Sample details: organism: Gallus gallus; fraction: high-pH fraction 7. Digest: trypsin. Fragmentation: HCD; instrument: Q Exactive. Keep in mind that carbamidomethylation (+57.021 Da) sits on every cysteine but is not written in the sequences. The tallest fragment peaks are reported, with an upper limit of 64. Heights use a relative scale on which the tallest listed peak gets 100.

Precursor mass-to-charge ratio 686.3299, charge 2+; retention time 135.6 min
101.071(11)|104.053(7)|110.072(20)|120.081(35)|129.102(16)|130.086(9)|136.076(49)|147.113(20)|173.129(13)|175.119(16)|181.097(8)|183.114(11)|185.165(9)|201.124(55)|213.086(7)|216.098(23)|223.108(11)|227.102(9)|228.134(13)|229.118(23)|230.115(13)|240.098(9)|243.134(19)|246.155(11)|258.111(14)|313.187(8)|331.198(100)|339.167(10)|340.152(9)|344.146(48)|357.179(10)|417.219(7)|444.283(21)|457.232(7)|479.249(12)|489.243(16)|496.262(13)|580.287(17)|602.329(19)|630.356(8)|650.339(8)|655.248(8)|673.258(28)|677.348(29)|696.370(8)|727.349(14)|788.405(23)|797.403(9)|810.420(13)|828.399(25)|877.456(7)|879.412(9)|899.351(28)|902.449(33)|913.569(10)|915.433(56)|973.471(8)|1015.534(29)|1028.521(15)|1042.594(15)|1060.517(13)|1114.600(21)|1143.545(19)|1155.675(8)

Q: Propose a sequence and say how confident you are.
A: N[Deamidated]LDLSTFYQNR - high, 98%

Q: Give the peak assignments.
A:
- 915.433: y7
- 201.124: a2
- 136.076: Y immonium
- 344.146: b3
- 120.081: F immonium
- 828.399: y6
- 229.118: b2
- 1143.545: y9
- 580.287: y4
- 175.119: y1
- 1028.521: y8
- 727.349: y5
- 101.071: Q immonium
- 417.219: y3
- 457.232: b4

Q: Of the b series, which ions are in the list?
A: b2, b3 and b4.